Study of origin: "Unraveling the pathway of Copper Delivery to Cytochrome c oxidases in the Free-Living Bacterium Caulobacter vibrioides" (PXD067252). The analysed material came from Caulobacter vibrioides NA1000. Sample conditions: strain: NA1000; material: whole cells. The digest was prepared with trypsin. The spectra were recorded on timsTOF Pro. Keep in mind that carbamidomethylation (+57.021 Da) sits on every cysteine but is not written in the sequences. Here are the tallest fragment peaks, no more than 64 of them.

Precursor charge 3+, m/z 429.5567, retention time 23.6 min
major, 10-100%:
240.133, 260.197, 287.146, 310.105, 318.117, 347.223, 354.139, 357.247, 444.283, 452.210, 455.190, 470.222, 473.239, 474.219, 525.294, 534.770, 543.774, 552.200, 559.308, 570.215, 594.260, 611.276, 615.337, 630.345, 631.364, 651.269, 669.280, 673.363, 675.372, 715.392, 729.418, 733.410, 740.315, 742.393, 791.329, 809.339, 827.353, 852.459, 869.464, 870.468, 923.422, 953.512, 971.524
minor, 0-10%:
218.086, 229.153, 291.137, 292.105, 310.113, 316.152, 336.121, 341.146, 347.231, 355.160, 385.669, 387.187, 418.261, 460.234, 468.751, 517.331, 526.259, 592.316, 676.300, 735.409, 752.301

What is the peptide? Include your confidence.
#1 SLDTHTDVASIK | 99%

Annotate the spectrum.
{"y2": 260.197, "b3": 316.152, "y3": 347.231, "internal-DTH": 354.139, "b7++": 385.669, "internal-TDVA": 387.187, "y4": 418.261, "internal-DTHT": 455.190, "y5": 517.331, "y10-H2O++": 534.770, "y10++": 543.774, "y6-NH3": 615.337, "y7-H2O": 715.392, "y7": 733.410, "y8-H2O": 852.459, "y8": 870.468, "y9-H2O": 953.512, "y9": 971.524}